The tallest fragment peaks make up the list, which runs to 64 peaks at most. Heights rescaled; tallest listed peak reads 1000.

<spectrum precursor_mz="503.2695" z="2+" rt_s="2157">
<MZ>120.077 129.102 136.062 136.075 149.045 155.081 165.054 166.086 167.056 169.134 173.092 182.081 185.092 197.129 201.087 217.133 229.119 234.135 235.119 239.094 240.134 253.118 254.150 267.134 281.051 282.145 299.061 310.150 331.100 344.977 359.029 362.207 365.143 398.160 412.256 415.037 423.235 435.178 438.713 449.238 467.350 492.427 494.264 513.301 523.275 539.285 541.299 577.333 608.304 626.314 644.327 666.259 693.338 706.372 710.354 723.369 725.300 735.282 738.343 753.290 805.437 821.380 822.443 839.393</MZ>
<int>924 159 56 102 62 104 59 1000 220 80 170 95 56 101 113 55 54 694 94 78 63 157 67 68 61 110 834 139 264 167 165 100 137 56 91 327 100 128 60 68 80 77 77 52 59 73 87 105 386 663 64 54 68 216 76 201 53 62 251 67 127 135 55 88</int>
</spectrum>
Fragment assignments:
y1: 166.086
y3: 362.207
y4: 449.238
y5: 577.333
y6: 706.372
y7: 805.437
b2: 201.087
b6: 644.327
b3-H2O: 282.145
b5-H2O: 539.285
b6-H2O: 626.314
b7-H2O: 723.369
b8-H2O: 822.443
a2: 173.092
parent-H2O++: 494.264
internal KSPV: 412.256
Hits:
1) EAVEKSPVF - secure
PTMs: none
Molecular formula: C46H72N10O15
Precursor mass error: +6.5 ppm
Share of listed intensity explained: 30%
Protein match: Mitogen-activated protein kinase kinase kinase 14 (MAP3K14, Q99558)
Location: 43-51
Neutral mass: 1004.524 Da

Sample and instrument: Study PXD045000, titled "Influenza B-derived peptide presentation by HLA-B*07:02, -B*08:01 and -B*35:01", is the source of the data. Organism(s): Homo sapiens. Recorded for this sample: strain: C1R.B*35:01; material: B-lymphoblastoid cells; genotype: transfected with HLA-B*35:01; treatment: uninfected; extract: HLA class I peptides immunopurified with W6/32 antibody; fraction: pool 5. Undigested sample; no protease applied. MS instrument: Q Exactive.